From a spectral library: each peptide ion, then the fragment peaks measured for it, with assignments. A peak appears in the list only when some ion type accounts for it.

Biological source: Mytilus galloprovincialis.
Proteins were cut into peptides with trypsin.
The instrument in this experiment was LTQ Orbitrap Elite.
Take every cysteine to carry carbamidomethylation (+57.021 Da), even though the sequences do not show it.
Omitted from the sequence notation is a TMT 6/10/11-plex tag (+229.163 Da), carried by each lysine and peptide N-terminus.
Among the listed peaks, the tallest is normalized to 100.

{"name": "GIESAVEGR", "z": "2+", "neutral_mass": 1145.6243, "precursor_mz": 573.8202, "ms2": [[687.387, 100, "b5"], [232.140, 93, "y2"], [616.349, 80, "b4"], [230.170, 76, "cleaved tag"], [175.119, 50, "y1"], [618.320, 46, "y6"], [287.191, 39, "b1"], [529.318, 36, "b3"], [659.392, 34, "a5"], [786.455, 31, "b6"], [158.092, 31, "y1-NH3"], [915.498, 23, "b7"], [215.114, 23, "y2-NH3"], [372.281, 23, "a2"], [400.275, 21, "b2"], [747.364, 18, "y7"], [598.341, 16, "b4-H2O"], [758.461, 13, "a6"], [344.156, 11, "y3-NH3"]]}
Assignment confidence: firm, 99%

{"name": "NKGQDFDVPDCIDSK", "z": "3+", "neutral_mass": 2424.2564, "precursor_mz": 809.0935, "ms2": [[1263.673, 100, "b7"], [230.170, 35, "cleaved tag"], [463.308, 33, "y2"], [1001.579, 28, "b5"], [1063.529, 25, "y7"], [578.335, 24, "y3"], [851.450, 13, "y5"], [373.118, 12, "PDC internal"], [966.474, 11, "y6"], [691.419, 10, "y4"], [376.276, 10, "y1"], [1246.640, 8, "b7-NH3"], [344.214, 5, "b1"], [133.043, 3, "imm C(cam)"], [316.218, 3, "a1"], [601.228, 2, "PDCID internal"]]}
Assignment confidence: firm, 99%

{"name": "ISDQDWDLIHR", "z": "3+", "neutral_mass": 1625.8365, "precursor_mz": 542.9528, "ms2": [[159.092, 100, "imm W"], [545.313, 63, "b3"], [175.119, 41, "y1"], [788.400, 38, "b5"], [653.374, 35, "y5"], [538.346, 35, "y4"], [230.170, 32, "cleaved tag"], [110.071, 28, "imm H"], [312.178, 28, "y2"], [295.151, 27, "y2-NH3"], [343.254, 25, "b1"], [425.262, 25, "y3"], [315.259, 19, "a1"], [430.286, 13, "b2"], [673.372, 10, "b4"], [839.452, 9, "y6"], [1089.504, 9, "b7"], [771.373, 9, "b5-NH3"], [302.114, 7, "DW internal"], [158.092, 6, "y1-NH3"], [636.345, 6, "y5-NH3"], [412.276, 5, "b2-H2O"], [274.119, 5, "DW-CO internal"]]}
Assignment confidence: firm, 99%

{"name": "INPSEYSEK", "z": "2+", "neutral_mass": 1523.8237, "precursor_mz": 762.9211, "ms2": [[230.170, 100, "cleaved tag"], [315.259, 21, "a1"], [376.276, 17, "y1"], [457.297, 16, "b2"], [343.254, 15, "b1"], [1068.539, 9, "y7"], [592.350, 9, "y3"], [755.414, 6, "y4"], [1182.575, 6, "y8"], [136.076, 5, "imm Y"], [933.481, 4, "b6"], [505.319, 4, "y2"], [884.455, 3, "y5"], [742.428, 3, "a5"], [770.421, 3, "b5"]]}
Assignment confidence: firm, 99%

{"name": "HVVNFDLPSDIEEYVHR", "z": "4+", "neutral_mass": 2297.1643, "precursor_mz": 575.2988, "ms2": [[367.229, 100, "b1"], [466.298, 64, "b2"], [941.504, 52, "b6"], [300.119, 41, "PSD internal"], [832.394, 40, "y6"], [1147.539, 37, "y9"], [703.353, 33, "y5"], [120.081, 32, "imm F"], [565.366, 30, "b3"], [230.171, 29, "cleaved tag"], [175.119, 29, "y1"], [312.178, 22, "y2"], [679.410, 22, "b4"], [945.480, 20, "y7"], [339.234, 18, "a1"], [282.108, 15, "PSD-H2O internal"], [110.071, 15, "imm H"], [295.151, 14, "y2-NH3"], [411.247, 13, "y3"], [234.124, 13, "NF-CO internal"], [1244.596, 12, "y10"], [157.097, 12, "PS-CO internal"], [1060.505, 11, "y8"], [136.076, 11, "imm Y"], [377.147, 10, "NFD internal"], [438.302, 9, "a2"], [1054.580, 8, "b7"], [262.118, 8, "NF internal"], [413.203, 7, "DLPS internal"], [340.208, 7, "b4^2+"], [185.093, 7, "PS internal"]]}
Assignment confidence: firm, 99%